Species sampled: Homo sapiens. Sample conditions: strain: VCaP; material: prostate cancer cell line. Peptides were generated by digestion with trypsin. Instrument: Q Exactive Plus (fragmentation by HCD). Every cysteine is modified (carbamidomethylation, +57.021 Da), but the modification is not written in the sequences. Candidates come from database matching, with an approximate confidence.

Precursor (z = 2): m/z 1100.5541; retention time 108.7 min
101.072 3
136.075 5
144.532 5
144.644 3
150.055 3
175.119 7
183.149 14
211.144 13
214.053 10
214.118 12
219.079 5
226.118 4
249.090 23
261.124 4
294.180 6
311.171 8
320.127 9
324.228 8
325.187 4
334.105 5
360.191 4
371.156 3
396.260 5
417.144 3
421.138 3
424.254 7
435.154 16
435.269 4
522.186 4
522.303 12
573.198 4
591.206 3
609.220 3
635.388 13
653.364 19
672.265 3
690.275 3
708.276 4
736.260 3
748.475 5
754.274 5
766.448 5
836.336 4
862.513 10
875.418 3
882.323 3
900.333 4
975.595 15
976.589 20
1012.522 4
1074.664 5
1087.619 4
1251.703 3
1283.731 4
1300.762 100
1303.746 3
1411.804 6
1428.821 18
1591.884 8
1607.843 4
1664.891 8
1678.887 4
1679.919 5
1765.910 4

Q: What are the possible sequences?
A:
1) TM(ox)ADSSYQPEVLNILSFLR (99%)

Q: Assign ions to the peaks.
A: Q immonium = 101.072 | Y immonium = 136.075 | y1 = 175.119 | int M(ox)A = 219.079 | int QP = 226.118 | b2 = 249.090 | b3 = 320.127 | int M(ox)AD = 334.105 | b4-CH4SO = 371.156 | b4-H2O = 417.144 | int M(ox)ADS = 421.138 | b4 = 435.154 | y3 = 435.269 | b5 = 522.186 | y4 = 522.303 | b6-H2O = 591.206 | b6 = 609.220 | y5 = 635.388 | y6 = 748.475 | b7-H2O = 754.274 | b8-CH4SO = 836.336 | y7 = 862.513 | b8-H2O = 882.323 | b8 = 900.333 | y8 = 975.595 | y9 = 1074.664 | y11-NH3 = 1283.731 | y11 = 1300.762 | y12-NH3 = 1411.804 | y12 = 1428.821 | y13 = 1591.884

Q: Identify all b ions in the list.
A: b2, b3, b4, b5, b6 and b8.

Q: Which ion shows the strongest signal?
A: mz=1300.762; ion=y11; description=the last 11 residues (PEVLNILSFLR), charge 1+

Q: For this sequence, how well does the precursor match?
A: The calculated m/z equals 1100.5514; accordingly, the error equals +2.5 ppm.

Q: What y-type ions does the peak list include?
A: y1, y3, y4, y5, y6, y7, y8, y9, y11, y12 and y13.